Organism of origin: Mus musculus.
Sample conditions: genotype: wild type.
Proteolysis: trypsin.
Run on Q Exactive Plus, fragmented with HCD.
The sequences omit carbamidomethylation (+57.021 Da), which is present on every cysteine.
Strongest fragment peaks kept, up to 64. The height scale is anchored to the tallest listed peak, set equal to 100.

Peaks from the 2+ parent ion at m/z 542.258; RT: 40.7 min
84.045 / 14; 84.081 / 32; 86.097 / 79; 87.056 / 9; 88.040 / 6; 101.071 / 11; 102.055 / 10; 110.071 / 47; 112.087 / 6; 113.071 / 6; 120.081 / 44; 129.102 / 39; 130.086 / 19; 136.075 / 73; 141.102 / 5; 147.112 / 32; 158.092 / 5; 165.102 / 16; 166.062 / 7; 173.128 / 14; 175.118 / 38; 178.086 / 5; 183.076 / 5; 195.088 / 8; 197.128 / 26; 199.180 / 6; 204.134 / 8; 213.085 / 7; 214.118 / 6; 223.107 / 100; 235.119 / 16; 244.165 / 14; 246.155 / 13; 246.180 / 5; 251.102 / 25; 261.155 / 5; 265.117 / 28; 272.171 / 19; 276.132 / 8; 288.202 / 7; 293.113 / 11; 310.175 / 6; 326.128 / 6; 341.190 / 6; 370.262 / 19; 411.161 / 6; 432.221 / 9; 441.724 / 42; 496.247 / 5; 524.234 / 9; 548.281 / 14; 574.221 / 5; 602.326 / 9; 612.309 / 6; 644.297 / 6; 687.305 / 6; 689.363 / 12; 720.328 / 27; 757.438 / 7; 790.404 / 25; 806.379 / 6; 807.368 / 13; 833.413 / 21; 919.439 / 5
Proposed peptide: SYLGDTHYK (confidence 0.98)
Modified residues: none | Elemental formula: C49H70N12O16 | Calculated monoisotopic mass: 1082.5033 Da | Bonds covered: 5 of 8 | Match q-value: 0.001
Ions assigned: immonium K-NH3 at 84.081 | immonium L/I at 86.097 | immonium D at 88.040 | immonium H at 110.071 | y(1)-H2O at 129.102 | y(1)-NH3 at 130.086 | immonium Y at 136.075 | y(1) at 147.112 | a(2) at 223.107 | b(2) at 251.102 | y(2) at 310.175 | internal GDTH at 411.161 | y(4) at 548.281 | y(6) at 720.328 | y(7) at 833.413